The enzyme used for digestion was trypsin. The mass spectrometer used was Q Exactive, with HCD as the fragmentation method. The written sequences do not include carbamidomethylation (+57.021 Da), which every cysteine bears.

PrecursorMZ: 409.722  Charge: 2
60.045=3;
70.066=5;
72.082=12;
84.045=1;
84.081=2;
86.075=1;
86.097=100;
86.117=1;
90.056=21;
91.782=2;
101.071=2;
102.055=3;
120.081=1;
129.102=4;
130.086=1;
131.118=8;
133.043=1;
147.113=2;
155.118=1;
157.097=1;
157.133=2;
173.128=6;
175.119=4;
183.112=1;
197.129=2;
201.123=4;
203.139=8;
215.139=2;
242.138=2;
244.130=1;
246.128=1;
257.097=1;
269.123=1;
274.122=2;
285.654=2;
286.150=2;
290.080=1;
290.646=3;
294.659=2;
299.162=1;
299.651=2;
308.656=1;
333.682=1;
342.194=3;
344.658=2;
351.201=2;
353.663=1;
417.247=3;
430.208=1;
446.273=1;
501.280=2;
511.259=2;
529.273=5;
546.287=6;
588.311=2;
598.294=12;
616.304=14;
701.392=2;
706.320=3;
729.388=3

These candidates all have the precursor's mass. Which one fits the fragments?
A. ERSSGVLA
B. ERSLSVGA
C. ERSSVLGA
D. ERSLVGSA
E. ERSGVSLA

E, i.e. ERSGVSLA. Matched b and y ions: 6 for A, 3 for B, 3 for C, 3 for D and 8 for E.

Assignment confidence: 0.95
Ion assignments: Imm-L/I 86.097 | y1 90.056 | b6 616.304 | b6-H2O 598.294 | Imm-V 72.082 | y2 203.139 | int. SL-CO 173.128 | b5 529.273 | int. SL 201.123 | int. GV-CO 129.102 | Imm-S 60.045 | b7 729.388 | a1 102.055 | a5 501.280 | a7 701.392 | a6 588.311 | b2 286.150 | b6-H2O++ 299.651 | b5-H2O 511.259 | int. GV 157.097 | b6++ 308.656 | Imm-E-H2O 84.045 | int. SL-H2O 183.112 | b2-NH3 269.123 | int. SGV 244.130 | b4 430.208